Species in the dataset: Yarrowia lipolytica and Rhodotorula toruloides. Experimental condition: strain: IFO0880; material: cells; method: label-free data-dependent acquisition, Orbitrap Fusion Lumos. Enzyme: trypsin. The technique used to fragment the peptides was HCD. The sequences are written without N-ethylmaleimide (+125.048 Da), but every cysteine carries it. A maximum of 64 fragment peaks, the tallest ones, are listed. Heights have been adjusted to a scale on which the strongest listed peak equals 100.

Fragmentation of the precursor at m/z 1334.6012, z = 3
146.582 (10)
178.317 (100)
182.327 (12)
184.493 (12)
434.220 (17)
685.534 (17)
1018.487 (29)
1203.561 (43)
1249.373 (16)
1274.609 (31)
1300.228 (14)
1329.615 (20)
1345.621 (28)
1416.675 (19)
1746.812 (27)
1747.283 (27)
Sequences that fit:
* SYTGTPNQAEEADRFFQMQQQQAAAGGAGPLAMDQMR	low
Matched peaks: y12 = 1203.561; y13 = 1274.609; y9 = 1018.487; y14 = 1345.621; y32++ = 1746.812; y15 = 1416.675; y3 = 434.220